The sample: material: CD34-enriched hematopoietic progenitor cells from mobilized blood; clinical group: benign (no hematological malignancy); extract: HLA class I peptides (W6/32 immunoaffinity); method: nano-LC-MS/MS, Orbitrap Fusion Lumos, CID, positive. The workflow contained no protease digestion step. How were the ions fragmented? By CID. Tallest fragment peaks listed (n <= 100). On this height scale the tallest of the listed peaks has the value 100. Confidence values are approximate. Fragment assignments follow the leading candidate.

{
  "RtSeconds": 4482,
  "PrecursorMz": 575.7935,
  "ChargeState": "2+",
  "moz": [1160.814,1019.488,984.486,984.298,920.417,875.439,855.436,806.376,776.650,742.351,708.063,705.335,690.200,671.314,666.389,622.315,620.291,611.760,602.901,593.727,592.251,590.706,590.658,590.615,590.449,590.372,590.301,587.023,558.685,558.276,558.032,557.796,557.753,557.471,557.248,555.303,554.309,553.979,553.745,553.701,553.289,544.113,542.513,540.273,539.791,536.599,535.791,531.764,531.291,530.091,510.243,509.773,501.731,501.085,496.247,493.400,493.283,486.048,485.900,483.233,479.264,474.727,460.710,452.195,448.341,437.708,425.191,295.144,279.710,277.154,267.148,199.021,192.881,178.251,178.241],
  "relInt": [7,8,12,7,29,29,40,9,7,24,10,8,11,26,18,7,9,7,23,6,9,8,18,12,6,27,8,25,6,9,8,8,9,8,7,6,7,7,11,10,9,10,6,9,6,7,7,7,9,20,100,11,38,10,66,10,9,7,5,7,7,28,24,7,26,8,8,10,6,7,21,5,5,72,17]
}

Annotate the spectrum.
{"510.243": "b8++", "501.731": "b8-NH3++", "920.417": "b7", "460.710": "b7++", "620.291": "b5", "531.291": "y4", "540.273": "y8++", "806.376": "b6", "1019.488": "b8", "531.764": "y8-NH3++", "452.195": "b7-NH3++", "483.233": "b4"}

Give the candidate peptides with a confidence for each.
1) APWQHWNVL (almost certain, 99%)
Probably co-isolated: FFIAGRYEF (2+), giving b2 295.144, b4 479.264, y5 671.314, y6 742.351, y7 855.436, b8 984.486